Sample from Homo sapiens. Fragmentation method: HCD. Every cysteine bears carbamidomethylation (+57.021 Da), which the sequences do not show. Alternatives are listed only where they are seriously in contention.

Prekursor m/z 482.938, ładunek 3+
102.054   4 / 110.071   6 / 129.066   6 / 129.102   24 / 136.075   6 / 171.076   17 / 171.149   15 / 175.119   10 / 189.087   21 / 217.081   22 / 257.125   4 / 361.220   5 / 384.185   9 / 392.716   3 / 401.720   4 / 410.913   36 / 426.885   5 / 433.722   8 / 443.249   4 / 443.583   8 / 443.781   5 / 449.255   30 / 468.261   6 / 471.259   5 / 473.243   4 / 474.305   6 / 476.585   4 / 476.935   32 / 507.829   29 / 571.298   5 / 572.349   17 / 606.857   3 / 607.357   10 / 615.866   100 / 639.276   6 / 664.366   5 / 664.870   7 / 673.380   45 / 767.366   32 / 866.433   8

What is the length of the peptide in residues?
12 residues in total.

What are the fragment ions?
102.054 (E immonium) | 175.119 (y1) | 189.087 (a2) | 217.081 (b2) | 361.220 (y3) | 410.913 (y10^3) | 443.781 (y7^2) | 449.255 (y11^3) | 474.305 (y4) | 476.935 (p-H2O^3) | 507.829 (y8^2) | 572.349 (y9^2) | 606.857 (y10-H2O^2) | 607.357 (y10-NH3^2) | 615.866 (y10^2) | 664.870 (y11-NH3^2) | 673.380 (y11^2)

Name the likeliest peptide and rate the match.
- TDSEKRKQISVR (99%)